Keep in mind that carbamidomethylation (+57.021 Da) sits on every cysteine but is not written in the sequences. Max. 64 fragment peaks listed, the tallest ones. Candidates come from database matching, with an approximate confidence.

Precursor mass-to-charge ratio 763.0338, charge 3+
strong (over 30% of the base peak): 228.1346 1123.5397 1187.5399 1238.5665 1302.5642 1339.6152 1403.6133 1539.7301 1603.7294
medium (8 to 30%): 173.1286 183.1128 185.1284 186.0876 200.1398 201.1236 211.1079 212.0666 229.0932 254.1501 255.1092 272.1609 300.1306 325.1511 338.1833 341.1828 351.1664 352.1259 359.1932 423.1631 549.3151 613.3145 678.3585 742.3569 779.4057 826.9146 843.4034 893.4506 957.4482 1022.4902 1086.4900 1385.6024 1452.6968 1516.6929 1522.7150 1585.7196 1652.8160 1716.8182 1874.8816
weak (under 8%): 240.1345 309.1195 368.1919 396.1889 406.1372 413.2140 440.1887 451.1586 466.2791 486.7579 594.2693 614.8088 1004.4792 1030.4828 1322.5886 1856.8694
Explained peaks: [(338.18, "y2 +RY"), (466.28, "y3 +K"), (613.31, "y4 +M(ox)"), (742.36, "y5 +E"), (843.40, "y6 +T"), (957.45, "y7 +N"), (1086.49, "y8 +E"), (1187.54, "y9 +T"), (594.27, "y9++"), (1302.56, "y10 +D"), (1403.61, "y11 +T"), (1516.69, "y12 +L"), (1603.73, "y13 +S"), (1716.82, "y14 +I"), (1874.88, "y16 +SA"), (1030.48, "y18++ +NA"), (228.13, "b2 +IN"), (413.21, "b4 +NA"), (549.32, "y4-CH4SO"), (678.36, "y5-CH4SO"), (779.41, "y6-CH4SO"), (893.45, "y7-CH4SO"), (1022.49, "y8-CH4SO"), (1123.54, "y9-CH4SO"), (1238.57, "y10-CH4SO"), (1339.62, "y11-CH4SO"), (1385.60, "y11-H2O"), (1452.70, "y12-CH4SO"), (1539.73, "y13-CH4SO"), (1585.72, "y13-H2O"), (1652.82, "y14-CH4SO"), (1856.87, "y16-H2O"), (211.11, "b2-NH3"), (325.15, "b3-NH3"), (396.19, "b4-NH3"), (200.14, "a2"), (173.13, "internal IS-CO"), (183.11, "internal IS-H2O"), (185.13, "internal AI"), (186.09, "internal NA"), (201.12, "internal IS"), (229.09, "internal NN"), (254.15, "internal SAI-H2O"), (272.16, "internal SAI"), (300.13, "internal NNA"), (359.19, "internal SAIS")]
Proposed peptides:
* INNASAISLTDTENTEM(ox)KRY	almost certain, 99%
Mods: oxidation on M17
Elemental formula: C94H155N27O37S
Monoisotopic mass: 2286.0798 Da
Error: -0.1 ppm
Share of listed intensity explained: 87%
Backbone bonds with an ion: 15 of 19
Protein: Hydroxysteroid dehydrogenase-like protein 2 (dhs-6, Q09979)
Protein positions: 98-117

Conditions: The sample under study is from Caenorhabditis elegans. Recorded for this sample: strain: syp-4::ha(ie29); gfp::cosa-1(meIs8); genotype: HA-tagged SYP-4, GFP-tagged COSA-1; material: meiotic nuclei from germline; time: young adult (48 hours after L1); medium: peptone-enriched nematode growth medium with E. coli OP50; treatment: bait: anti-HA antibody (SYP-4::HA); extract: anti-HA immunoprecipitation, in-gel digestion. Digest: chymotrypsin.